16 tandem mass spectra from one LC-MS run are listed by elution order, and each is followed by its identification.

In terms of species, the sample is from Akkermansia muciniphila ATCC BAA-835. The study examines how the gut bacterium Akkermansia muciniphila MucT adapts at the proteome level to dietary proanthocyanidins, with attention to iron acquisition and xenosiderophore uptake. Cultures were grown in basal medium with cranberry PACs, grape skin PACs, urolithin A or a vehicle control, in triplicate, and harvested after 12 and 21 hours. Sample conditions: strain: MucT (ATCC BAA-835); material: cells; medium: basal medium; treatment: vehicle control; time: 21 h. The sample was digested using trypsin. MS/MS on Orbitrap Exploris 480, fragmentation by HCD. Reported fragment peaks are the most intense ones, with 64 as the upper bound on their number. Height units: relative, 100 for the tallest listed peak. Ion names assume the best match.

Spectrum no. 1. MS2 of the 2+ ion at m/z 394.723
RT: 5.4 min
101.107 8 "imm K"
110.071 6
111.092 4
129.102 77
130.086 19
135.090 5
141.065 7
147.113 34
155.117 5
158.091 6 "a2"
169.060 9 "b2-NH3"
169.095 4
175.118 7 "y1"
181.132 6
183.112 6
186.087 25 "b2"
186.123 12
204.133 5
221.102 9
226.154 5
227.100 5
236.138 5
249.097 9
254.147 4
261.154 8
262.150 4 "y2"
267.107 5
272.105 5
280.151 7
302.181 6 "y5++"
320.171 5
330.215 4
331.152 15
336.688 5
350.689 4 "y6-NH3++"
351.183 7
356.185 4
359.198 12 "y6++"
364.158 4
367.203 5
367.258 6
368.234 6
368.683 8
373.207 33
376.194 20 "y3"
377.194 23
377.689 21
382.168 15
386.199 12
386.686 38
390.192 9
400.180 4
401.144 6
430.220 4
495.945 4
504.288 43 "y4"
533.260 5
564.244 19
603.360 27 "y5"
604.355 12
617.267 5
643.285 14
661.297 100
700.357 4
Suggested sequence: ANVKNSR
Confidence: 0.99
PTMs: none | Intensity explained: 21% | Backbone bonds with an ion: 6 of 6

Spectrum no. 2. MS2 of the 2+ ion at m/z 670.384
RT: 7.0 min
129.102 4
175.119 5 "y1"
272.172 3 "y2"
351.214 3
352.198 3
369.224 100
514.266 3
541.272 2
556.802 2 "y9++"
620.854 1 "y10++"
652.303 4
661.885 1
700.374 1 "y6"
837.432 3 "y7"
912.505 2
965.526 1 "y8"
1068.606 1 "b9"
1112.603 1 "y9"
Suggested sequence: VKFKHNGKEPR
Confidence: 0.90
PTMs: none | Intensity explained: 14% | Backbone bonds with an ion: 7 of 10

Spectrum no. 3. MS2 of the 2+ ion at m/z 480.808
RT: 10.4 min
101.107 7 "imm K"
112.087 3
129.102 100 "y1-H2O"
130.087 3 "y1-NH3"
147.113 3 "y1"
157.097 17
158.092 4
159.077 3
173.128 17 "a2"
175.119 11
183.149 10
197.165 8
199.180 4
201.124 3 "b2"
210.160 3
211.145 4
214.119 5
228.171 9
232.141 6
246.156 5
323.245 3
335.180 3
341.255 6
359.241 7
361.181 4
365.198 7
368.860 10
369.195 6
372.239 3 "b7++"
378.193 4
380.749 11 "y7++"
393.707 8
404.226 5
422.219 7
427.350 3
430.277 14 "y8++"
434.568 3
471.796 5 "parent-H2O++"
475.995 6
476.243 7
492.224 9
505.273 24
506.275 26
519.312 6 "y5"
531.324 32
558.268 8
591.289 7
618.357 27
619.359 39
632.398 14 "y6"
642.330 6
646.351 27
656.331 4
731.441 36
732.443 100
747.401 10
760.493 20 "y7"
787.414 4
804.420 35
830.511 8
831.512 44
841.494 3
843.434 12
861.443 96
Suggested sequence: TVKLVTTAK
Confidence: 0.90
PTMs: none | Intensity explained: 22% | Backbone bonds with an ion: 6 of 8
Likely co-fragmented peptide: VGGTDTAIAR, 2+, precursor 480.76. Ions: 157.097 (b2), 175.119 (y1), 214.119 (b3), 246.156 (y2), 359.241 (y3), 531.324 (y5), 646.351 (y6), 747.401 (y7), 804.420 (y8), 861.443 (y9)

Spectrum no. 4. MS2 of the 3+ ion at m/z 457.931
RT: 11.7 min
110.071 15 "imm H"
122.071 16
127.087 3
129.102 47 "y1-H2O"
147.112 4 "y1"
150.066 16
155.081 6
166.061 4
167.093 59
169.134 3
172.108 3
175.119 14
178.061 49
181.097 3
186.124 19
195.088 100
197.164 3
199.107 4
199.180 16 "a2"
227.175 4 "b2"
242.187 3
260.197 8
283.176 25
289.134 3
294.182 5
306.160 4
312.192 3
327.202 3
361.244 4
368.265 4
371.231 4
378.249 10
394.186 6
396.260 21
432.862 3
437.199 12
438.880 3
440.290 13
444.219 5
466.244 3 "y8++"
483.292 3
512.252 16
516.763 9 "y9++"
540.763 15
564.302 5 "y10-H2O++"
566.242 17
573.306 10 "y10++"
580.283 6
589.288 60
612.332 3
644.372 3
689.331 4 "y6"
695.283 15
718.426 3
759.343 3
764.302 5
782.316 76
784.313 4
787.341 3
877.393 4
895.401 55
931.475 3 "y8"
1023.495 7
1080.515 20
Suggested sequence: LILTNKNYAGHK
Confidence: 0.90
PTMs: none | Intensity explained: 14% | Backbone bonds with an ion: 5 of 11
Likely co-fragmented peptide: GHPGKLSEEMMR, 3+, precursor 457.89. Ions: 175.119 (y1), 195.088 (b2), 306.160 (y2), 437.199 (y3), 566.242 (y4), 695.283 (y5), 782.316 (y6), 895.401 (y7), 1023.495 (y8), 1080.515 (y9)

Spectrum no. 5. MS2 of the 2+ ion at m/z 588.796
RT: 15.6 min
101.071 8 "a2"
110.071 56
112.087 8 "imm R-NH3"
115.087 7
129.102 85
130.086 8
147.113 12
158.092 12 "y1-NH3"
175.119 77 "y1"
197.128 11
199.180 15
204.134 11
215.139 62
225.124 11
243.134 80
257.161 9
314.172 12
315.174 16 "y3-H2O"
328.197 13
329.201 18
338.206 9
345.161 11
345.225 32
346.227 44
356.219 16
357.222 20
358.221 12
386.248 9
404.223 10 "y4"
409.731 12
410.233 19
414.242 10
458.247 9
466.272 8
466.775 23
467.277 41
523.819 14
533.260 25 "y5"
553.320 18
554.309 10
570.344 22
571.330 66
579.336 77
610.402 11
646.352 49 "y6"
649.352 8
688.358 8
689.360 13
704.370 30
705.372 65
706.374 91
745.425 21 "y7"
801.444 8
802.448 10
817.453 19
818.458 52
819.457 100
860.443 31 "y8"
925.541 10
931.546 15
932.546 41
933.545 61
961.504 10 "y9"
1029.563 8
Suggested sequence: GASTDVIEASAR
Confidence: 0.99
PTMs: none | Intensity explained: 16% | Backbone bonds with an ion: 7 of 11

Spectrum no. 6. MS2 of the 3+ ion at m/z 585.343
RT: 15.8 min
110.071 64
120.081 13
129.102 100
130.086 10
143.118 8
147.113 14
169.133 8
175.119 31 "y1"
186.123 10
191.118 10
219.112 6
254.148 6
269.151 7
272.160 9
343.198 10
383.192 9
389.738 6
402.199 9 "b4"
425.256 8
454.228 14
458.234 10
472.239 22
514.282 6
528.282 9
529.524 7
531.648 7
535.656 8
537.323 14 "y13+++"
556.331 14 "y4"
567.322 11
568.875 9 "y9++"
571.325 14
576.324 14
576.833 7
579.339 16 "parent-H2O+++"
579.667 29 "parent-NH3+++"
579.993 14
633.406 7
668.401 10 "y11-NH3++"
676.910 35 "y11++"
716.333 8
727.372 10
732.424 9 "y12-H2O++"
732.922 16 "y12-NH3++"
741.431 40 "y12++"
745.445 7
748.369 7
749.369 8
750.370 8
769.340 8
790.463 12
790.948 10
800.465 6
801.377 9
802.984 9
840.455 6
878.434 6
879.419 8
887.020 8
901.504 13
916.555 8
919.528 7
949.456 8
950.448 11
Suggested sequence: SGKESELVLRVPQRR
Confidence: 0.90
PTMs: none | Intensity explained: 27% | Backbone bonds with an ion: 6 of 14

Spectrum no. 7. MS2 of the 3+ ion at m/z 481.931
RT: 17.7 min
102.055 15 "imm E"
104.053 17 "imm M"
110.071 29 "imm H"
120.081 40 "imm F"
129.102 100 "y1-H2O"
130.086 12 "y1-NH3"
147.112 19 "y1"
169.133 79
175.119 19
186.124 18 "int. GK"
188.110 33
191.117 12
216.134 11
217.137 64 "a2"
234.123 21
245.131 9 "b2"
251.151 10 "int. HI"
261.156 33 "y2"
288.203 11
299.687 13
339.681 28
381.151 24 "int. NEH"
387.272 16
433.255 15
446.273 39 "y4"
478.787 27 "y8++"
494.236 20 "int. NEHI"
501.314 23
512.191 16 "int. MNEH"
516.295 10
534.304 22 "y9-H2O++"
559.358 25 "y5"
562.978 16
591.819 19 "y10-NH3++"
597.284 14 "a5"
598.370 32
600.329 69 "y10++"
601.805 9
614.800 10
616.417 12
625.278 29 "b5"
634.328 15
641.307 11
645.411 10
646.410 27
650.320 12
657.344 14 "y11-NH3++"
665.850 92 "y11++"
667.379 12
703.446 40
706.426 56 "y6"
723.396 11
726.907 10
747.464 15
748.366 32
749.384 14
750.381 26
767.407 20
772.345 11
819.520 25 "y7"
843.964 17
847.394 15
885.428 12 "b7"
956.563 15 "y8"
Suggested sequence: LMNEHIFIGKNK
Confidence: 0.99
PTMs: none | Intensity explained: 57% | Backbone bonds with an ion: 9 of 11

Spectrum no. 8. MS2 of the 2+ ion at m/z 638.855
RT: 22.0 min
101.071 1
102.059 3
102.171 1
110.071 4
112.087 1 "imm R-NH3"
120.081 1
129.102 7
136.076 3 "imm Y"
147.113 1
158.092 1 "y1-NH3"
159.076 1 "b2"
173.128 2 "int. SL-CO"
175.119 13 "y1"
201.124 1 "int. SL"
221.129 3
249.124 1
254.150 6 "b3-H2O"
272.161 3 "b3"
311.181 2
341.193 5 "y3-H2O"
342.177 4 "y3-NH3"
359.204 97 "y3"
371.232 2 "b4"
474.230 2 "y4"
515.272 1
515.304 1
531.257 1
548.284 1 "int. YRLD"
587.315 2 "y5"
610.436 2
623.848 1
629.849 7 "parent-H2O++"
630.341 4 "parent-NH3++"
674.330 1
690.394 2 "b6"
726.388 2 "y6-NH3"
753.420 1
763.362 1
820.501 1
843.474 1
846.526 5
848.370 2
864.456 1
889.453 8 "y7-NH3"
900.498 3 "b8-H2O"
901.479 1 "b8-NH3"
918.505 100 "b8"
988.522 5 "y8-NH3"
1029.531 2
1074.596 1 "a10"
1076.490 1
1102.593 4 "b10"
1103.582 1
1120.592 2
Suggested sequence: ASLVYRLDPSR
Confidence: 0.99
PTMs: none | Intensity explained: 85% | Backbone bonds with an ion: 7 of 10

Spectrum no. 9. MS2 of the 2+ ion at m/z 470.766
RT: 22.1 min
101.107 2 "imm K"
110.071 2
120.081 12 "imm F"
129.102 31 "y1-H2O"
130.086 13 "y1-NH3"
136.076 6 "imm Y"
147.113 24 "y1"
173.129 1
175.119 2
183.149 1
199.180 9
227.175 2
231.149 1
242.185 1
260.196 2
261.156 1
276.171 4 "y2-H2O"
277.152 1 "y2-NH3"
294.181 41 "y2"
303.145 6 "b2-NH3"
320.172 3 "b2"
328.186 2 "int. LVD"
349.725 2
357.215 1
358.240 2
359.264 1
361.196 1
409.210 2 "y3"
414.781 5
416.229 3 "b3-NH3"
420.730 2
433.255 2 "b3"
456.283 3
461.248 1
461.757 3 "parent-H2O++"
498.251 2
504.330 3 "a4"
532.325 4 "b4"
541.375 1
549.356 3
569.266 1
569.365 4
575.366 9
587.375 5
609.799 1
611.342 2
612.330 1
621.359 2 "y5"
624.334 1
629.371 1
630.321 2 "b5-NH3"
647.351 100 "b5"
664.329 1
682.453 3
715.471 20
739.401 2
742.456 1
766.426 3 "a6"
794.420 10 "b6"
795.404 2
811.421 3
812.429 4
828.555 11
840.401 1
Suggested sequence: YRLVDFK
Confidence: 0.99
PTMs: none | Intensity explained: 70% | Backbone bonds with an ion: 5 of 6
Likely co-fragmented peptide: ILKDLVLK, 2+, precursor 471.32. Ions: 227.175 (b2), 260.196 (y2), 359.264 (y3), 587.375 (y5), 682.453 (b6), 715.471 (y6), 828.555 (y7)

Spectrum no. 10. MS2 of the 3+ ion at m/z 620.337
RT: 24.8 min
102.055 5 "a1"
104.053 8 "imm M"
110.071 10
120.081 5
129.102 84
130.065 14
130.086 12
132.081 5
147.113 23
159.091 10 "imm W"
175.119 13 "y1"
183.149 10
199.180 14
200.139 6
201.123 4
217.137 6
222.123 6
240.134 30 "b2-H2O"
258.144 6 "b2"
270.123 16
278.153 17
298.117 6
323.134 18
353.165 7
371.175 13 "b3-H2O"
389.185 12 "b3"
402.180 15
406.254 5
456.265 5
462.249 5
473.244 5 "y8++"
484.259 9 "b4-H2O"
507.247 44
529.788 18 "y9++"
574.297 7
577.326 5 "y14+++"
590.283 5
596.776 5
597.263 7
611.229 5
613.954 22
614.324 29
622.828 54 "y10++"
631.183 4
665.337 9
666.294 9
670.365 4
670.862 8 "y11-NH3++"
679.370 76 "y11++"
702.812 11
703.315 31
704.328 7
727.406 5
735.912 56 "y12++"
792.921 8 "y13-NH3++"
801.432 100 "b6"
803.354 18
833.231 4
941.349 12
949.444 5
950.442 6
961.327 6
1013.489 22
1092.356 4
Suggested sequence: EKMILWLEENGKGRR
Confidence: 0.99
PTMs: none | Intensity explained: 43% | Backbone bonds with an ion: 8 of 14

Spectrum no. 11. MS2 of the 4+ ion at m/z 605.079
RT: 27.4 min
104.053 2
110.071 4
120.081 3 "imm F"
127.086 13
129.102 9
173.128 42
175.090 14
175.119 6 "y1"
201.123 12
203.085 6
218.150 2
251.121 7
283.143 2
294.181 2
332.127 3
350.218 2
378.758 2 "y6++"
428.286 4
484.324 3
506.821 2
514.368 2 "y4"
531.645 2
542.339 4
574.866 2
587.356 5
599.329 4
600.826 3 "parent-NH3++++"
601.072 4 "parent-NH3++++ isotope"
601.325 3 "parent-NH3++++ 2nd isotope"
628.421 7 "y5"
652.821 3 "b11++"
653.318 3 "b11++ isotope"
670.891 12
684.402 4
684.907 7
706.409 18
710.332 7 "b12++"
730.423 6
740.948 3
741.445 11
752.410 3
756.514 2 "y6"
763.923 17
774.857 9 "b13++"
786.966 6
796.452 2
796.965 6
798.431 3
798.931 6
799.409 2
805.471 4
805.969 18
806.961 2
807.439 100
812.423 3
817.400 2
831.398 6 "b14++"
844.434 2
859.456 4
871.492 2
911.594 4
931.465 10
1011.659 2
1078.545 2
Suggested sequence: FRQENVRGTTDDELKNLLIR
Confidence: 0.90
PTMs: none | Intensity explained: 12% | Backbone bonds with an ion: 7 of 19

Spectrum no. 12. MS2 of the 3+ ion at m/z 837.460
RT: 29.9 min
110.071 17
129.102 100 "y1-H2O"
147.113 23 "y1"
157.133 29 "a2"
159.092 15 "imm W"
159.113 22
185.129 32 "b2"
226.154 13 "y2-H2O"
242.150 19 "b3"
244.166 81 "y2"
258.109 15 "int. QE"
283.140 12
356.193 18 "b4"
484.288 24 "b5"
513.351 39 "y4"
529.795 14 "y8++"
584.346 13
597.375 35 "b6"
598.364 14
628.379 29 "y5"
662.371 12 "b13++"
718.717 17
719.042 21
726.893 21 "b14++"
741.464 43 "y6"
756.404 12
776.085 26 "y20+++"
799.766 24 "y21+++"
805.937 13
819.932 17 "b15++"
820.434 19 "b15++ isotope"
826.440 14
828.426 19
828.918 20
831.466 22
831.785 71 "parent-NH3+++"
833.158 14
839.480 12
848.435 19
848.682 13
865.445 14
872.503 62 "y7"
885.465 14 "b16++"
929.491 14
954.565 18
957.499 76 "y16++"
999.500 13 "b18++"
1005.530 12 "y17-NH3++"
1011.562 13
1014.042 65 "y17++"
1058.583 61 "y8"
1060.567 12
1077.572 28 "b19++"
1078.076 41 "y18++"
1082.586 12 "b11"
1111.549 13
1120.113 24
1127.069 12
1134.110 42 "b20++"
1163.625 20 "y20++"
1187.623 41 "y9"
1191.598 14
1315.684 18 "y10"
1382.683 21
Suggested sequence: LAGNKIGKEGNLQEWMIDRIPK
Confidence: 0.99
PTMs: none | Intensity explained: 74% | Backbone bonds with an ion: 17 of 21

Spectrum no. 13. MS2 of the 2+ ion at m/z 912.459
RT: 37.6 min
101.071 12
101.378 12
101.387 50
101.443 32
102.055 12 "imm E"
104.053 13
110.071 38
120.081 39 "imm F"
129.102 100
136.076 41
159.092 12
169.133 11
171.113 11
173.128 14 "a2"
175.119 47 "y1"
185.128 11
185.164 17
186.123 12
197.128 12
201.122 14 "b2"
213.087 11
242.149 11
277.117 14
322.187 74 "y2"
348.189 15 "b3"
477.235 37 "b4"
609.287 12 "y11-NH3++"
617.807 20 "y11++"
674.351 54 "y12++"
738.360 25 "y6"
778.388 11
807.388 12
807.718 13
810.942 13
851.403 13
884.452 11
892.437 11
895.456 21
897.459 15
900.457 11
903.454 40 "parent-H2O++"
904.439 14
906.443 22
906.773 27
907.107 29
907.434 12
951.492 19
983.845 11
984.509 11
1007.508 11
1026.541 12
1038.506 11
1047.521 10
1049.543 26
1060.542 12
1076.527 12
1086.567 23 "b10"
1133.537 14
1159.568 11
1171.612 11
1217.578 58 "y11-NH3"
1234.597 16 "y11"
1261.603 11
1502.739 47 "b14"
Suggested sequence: SIFEIPGARDCAIEFR
Confidence: 0.90
PTMs: none | Intensity explained: 40% | Backbone bonds with an ion: 7 of 15

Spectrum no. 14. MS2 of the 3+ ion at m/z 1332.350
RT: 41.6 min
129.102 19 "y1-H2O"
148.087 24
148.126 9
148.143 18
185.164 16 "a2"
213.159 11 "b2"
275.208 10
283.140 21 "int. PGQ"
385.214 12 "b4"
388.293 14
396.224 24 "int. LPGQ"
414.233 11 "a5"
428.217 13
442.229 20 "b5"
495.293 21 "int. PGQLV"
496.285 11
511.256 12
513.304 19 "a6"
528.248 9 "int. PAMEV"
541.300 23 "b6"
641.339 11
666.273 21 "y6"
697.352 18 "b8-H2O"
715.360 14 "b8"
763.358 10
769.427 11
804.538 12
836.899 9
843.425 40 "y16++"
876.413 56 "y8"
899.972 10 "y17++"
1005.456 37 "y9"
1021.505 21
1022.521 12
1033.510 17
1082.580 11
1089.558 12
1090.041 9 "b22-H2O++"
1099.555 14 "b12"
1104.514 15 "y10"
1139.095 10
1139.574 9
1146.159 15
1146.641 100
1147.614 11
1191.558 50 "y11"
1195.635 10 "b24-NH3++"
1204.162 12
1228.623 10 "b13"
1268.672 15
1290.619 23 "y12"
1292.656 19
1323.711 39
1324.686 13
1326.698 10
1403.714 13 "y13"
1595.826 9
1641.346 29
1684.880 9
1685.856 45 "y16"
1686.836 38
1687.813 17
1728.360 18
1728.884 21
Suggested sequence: VLGDGVSSPSSIELAEKPAMEVLPGQLVSVEPITCGEEK
Confidence: 0.90
PTMs: none | Intensity explained: 48% | Backbone bonds with an ion: 16 of 38

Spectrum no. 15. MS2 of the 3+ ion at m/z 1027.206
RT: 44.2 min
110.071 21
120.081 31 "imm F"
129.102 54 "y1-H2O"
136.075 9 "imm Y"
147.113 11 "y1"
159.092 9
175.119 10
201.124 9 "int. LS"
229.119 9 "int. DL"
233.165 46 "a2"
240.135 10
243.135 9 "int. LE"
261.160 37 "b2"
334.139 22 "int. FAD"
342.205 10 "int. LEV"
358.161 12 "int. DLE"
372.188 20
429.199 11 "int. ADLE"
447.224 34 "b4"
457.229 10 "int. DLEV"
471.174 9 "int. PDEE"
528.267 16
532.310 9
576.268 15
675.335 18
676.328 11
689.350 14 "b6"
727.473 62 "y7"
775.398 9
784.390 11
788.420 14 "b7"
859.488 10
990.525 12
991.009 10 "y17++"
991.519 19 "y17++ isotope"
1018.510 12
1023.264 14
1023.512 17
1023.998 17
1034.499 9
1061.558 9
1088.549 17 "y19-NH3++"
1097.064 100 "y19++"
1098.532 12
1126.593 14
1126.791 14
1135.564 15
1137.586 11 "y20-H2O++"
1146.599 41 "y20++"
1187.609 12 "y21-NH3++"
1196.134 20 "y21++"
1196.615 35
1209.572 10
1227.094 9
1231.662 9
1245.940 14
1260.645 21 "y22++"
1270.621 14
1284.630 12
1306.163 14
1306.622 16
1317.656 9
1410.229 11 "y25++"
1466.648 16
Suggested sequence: IFADLEVVPDEEYSDKFNQIPLSLAVK
Confidence: 0.90
PTMs: none | Intensity explained: 59% | Backbone bonds with an ion: 9 of 26

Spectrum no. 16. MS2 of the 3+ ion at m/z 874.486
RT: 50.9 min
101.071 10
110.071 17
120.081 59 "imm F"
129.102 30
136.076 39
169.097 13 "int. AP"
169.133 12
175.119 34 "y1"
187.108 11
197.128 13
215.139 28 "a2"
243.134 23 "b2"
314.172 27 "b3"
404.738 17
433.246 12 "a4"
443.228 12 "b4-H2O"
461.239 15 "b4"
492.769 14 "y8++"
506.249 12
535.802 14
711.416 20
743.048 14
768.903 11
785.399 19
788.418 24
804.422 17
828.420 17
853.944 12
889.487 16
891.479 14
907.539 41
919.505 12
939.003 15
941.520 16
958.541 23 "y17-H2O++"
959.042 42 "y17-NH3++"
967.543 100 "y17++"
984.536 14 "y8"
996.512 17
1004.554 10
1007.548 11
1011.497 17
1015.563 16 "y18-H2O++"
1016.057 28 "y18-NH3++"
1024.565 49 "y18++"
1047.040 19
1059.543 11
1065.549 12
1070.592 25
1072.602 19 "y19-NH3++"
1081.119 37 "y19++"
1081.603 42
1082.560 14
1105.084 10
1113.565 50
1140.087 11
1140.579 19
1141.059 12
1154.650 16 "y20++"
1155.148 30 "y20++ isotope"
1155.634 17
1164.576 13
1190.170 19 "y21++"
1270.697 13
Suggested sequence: ELAFLNPGLVIELIDEREAPARR
Confidence: 0.90
PTMs: none | Intensity explained: 46% | Backbone bonds with an ion: 7 of 22